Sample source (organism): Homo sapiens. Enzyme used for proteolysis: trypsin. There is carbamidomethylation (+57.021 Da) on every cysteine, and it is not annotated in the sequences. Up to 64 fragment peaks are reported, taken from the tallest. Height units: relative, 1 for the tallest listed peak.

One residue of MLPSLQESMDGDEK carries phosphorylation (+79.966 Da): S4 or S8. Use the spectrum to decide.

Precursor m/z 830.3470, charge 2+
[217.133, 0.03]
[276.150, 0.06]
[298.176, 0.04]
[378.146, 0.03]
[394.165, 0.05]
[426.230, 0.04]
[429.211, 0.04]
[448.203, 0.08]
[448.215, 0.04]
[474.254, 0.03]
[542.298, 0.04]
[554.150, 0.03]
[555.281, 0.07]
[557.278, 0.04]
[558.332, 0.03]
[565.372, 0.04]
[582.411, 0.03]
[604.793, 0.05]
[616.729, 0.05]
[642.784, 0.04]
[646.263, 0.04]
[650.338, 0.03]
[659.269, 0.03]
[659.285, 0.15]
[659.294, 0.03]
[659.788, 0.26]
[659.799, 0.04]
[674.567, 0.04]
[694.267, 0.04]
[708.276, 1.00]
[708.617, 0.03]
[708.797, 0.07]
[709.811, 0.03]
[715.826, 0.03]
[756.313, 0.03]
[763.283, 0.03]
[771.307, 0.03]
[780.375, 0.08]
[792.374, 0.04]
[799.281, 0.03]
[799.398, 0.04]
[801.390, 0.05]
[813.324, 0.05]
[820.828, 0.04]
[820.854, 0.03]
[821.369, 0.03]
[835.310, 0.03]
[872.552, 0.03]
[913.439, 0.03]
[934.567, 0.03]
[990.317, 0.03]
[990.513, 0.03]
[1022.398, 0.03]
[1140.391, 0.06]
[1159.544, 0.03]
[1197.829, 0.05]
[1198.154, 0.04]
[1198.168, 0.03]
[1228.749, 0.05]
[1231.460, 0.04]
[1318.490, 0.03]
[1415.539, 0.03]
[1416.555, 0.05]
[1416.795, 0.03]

The modification is on S8: MLPSLQES[Phospho]MDGDEK. S8 accounts for b4 at 429.211, b5 at 542.298 and y10 at 1231.460, which S4 cannot do.

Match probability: 90%
Marked peaks: 217.13 is a2, 298.18 is LPS internal, 429.21 is b4, 448.20 is y4, 542.30 is b5, 555.28 is PSLQE internal, 659.29 is y12-H3PO4^2, 694.27 is y6, 708.28 is y12^2, 715.83 is y13-H3PO4^2, 756.31 is y13-NH3^2, 763.28 is y7-H3PO4, 799.40 is b7, 990.32 is y8, 1231.46 is y10, 1318.49 is y11, 1415.54 is y12